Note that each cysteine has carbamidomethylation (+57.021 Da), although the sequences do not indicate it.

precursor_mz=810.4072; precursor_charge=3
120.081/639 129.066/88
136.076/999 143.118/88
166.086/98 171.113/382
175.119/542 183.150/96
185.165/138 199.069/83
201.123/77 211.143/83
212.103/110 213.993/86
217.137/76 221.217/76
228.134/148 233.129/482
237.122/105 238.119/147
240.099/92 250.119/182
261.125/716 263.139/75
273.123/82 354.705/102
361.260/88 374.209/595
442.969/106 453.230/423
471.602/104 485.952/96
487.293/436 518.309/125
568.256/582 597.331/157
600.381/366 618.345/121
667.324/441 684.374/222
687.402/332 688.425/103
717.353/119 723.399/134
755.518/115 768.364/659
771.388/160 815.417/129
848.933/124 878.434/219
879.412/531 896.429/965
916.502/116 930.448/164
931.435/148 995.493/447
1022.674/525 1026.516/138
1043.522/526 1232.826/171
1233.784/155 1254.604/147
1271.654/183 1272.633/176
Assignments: 175.119 = y1 +R | 453.230 = y3 +FM | 568.256 = y4 +D | 667.324 = y5 +V | 768.364 = y6 +T | 896.429 = y7 +Q | 995.493 = y8 +V | 815.417 = b7 | 930.448 = b8 +D | 1043.522 = b9 +L | 878.434 = y7-H2O | 879.412 = y7-NH3 | 1254.604 = y10-H2O | 217.137 = a2 | 183.150 = internal PL-CO | 201.123 = internal TV | 211.143 = internal PL | 228.134 = internal IN | 263.139 = internal YV | 120.081 = Imm-F | 136.076 = Imm-Y
Call: FPLMTPQDLINYVQTVDFMR picked at isotope +1, probability 0.90
PTMs: none | Monoisotopic mass: 2427.1967 Da | Intensity explained: 49% | Bond coverage: 10 of 19 | Protein's organism: Homo sapiens | Measured neutral mass: 2428.200 Da (M+1 peak) | Residues whose order the peaks leave open: F1-Q7, I10-Y12, F18-M19

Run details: Species of origin: Homo sapiens. Protein digestion was performed with trypsin. The fragmentation method was HCD.